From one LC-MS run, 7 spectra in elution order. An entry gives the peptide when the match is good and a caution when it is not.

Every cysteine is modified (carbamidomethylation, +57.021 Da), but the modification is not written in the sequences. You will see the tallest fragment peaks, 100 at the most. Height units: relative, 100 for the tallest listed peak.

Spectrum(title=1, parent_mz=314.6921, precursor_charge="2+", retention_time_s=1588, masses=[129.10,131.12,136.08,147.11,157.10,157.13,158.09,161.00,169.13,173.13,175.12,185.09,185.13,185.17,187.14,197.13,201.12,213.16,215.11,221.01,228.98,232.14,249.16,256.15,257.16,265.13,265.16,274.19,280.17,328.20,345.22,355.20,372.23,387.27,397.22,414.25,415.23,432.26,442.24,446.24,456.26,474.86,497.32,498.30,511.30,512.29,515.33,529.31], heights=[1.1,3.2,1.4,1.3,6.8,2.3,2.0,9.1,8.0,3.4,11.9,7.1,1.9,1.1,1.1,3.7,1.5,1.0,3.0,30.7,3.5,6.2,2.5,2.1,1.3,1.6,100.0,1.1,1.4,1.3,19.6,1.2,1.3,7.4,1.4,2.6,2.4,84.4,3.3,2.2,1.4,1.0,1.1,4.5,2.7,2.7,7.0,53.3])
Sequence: no reliable match
Neutral mass: 627.370 Da

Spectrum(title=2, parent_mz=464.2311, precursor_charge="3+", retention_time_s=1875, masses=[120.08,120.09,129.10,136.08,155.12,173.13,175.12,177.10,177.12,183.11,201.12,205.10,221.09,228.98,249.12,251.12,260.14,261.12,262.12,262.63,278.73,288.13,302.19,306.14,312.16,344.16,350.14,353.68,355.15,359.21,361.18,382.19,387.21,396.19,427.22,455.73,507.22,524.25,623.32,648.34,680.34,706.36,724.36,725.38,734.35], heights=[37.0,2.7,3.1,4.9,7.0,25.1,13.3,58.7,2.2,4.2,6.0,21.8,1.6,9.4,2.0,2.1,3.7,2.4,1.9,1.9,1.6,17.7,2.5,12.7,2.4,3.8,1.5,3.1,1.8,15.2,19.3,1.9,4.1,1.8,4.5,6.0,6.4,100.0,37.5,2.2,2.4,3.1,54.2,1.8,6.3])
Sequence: unassigned
Neutral mass: 1389.671 Da
Seems to contain ions of: GFTVYGER, 2+, precursor 464.73. Ions: y1 175.12, b2 205.10, b3 306.14, y3 361.18, y4 524.25, y5 623.32, y6 724.36

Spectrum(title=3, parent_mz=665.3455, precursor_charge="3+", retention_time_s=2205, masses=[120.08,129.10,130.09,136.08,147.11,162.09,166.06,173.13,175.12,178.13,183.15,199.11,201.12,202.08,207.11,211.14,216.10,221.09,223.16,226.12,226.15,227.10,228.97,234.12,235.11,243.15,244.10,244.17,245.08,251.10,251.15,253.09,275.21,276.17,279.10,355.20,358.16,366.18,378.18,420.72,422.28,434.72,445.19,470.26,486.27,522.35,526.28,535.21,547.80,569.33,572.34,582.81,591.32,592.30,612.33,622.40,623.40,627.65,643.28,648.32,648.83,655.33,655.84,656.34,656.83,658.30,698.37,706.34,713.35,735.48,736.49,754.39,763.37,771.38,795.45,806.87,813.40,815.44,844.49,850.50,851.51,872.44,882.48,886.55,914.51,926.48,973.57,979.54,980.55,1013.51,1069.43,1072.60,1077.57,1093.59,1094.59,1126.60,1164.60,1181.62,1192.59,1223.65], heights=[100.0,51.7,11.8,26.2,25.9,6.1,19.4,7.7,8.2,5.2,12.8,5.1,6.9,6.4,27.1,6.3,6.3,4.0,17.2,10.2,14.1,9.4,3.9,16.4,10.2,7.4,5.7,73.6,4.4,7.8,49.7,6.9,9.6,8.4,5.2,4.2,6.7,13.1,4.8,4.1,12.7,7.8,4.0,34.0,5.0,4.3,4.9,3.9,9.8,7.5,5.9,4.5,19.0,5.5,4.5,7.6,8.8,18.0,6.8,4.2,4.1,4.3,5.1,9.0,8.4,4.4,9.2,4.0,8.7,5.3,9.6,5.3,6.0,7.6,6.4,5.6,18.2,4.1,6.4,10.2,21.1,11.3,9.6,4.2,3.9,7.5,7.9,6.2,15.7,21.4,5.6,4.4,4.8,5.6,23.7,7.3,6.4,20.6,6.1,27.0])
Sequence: unidentified
Neutral mass: 1993.015 Da
Seems to contain ions of: FSNEDLTVFKK, 2+, precursor 664.35. Ions: y1 147.11, b2 235.11, y2 275.21, y3 422.28, y6 735.48, y7 850.50, y8 979.54, y9 1093.59

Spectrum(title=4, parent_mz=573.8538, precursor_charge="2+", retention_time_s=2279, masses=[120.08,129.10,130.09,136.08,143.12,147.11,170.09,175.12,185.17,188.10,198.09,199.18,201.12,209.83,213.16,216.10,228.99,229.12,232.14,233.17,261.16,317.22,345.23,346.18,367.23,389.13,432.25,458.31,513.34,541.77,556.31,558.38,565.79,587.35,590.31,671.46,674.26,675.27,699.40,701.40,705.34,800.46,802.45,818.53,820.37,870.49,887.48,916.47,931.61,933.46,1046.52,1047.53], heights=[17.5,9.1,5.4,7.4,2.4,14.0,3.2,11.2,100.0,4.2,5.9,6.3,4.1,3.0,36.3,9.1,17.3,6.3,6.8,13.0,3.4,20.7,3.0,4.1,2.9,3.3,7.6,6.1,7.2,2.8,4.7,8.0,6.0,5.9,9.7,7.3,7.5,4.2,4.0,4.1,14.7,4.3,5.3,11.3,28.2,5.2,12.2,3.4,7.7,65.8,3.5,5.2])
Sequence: NTLFLIAAKR, leaning
Neutral mass: 1145.693 Da
Matched peaks:
* 120.08 = F immonium
* 175.12 = y1
* 188.10 = a2
* 198.09 = b2-18
* 216.10 = b2
* 558.38 = y5
* 671.46 = y6
* 818.53 = y7
* 931.61 = y8
Looks chimeric with: QSMTNELLGR, 2+, precursor 574.79. Ions: y2 232.14, y4 458.31, y5 587.35, y6 701.40, y7 802.45

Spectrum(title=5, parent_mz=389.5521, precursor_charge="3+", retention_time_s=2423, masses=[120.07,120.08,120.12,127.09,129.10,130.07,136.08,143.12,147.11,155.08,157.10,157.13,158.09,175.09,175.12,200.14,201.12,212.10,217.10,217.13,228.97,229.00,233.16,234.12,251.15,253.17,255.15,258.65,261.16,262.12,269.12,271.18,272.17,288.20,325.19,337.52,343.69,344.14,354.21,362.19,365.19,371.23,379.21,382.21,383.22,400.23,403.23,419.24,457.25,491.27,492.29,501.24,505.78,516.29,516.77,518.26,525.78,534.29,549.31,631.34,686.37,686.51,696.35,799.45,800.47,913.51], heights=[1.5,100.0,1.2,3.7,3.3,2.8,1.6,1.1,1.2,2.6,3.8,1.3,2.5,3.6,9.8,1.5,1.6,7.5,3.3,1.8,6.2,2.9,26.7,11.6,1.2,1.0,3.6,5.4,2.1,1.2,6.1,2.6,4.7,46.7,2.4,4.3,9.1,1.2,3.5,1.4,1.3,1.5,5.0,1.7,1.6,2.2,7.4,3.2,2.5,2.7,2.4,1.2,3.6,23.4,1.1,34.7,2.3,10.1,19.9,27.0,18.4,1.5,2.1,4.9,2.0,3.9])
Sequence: unassigned
Neutral mass: 1165.634 Da

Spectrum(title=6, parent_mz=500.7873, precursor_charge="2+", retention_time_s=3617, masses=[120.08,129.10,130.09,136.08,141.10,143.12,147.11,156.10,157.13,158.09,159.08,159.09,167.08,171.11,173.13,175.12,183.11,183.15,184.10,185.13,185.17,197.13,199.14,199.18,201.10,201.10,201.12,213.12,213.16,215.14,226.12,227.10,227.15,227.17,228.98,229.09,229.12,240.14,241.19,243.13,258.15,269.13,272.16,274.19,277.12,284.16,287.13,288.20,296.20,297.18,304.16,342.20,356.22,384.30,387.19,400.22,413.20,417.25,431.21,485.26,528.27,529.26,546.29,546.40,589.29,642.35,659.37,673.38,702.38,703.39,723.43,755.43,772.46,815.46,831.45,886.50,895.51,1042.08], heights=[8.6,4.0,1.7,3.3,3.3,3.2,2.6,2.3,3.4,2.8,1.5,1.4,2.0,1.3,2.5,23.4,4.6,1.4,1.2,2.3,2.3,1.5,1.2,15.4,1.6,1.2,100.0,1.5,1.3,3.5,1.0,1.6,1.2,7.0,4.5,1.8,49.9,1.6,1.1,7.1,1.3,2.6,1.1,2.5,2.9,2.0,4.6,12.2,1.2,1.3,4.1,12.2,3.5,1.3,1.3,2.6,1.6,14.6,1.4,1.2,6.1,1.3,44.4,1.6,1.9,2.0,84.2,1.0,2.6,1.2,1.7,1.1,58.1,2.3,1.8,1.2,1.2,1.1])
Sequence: LDILEEIR, fairly confident
Modified residues: none
Chemical formula: C44H77N11O15
Mass error: -0.0 ppm
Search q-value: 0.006
Neutral mass: 999.560 Da
Stretches of unproven order: L1-D2
Matched peaks:
* 158.09 = y1-17
* 175.12 = y1
* 199.18 = internal-IL-28
* 201.12 = a2
* 215.14 = internal-LE-28
* 227.17 = internal-IL
* 229.12 = b2
* 243.13 = internal-LE
* 288.20 = y2
* 342.20 = b3
* 356.22 = internal-ILE
* 400.22 = y3-17
* 417.25 = y3
* 485.26 = internal-ILEE
* 528.27 = y4-18
* 529.26 = y4-17
* 546.29 = y4
* 642.35 = y5-17
* 659.37 = y5
* 755.43 = y6-17
* 772.46 = y6

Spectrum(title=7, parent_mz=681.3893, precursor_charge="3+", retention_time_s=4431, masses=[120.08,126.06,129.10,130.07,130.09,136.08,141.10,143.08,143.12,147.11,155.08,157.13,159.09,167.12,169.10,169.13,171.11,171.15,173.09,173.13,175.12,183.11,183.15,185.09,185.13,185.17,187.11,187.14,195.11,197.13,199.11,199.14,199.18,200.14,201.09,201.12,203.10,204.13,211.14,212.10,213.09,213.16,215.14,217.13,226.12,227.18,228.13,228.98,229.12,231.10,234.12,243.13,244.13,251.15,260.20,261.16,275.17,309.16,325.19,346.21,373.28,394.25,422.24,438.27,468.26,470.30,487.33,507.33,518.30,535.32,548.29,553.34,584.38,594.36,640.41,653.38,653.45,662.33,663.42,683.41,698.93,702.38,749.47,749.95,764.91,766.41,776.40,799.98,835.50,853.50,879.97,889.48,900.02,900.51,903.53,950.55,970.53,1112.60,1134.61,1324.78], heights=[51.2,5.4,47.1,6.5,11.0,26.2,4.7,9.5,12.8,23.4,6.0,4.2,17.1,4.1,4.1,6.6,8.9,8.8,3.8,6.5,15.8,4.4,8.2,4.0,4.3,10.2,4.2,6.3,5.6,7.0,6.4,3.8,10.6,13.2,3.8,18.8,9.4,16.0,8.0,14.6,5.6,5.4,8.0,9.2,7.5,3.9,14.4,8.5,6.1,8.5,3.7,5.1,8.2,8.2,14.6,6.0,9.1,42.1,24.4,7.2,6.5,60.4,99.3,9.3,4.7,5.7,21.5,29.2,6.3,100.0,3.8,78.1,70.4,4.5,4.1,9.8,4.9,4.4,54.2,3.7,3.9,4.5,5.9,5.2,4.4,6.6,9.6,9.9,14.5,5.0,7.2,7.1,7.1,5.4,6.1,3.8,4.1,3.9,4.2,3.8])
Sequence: AATEATTLILRIDDLVAAGK, fairly confident
Modified residues: none
Chemical formula: C89H156N24O30
Mass error: +2.0 ppm
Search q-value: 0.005
Neutral mass: 2041.146 Da
Stretches of unproven order: L8-V16
Matched peaks:
* 129.10 = y1-18
* 130.09 = y1-17
* 143.08 = b2
* 147.11 = y1
* 187.11 = y2-17
* 204.13 = y2
* 226.12 = b3-18
* 244.13 = b3
* 275.17 = y3
* 346.21 = y4
* 698.93 = y13^2
* 799.98 = y15^2
* 835.50 = y16^2
* 900.02 = y17^2
* 950.55 = y18^2

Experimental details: Sample details: organism: Metallosphaera javensis; material: whole cells; treatment: none (host monoculture). Protein cleavage by trypsin. Data were collected with HCD fragmentation on Orbitrap Exploris 480.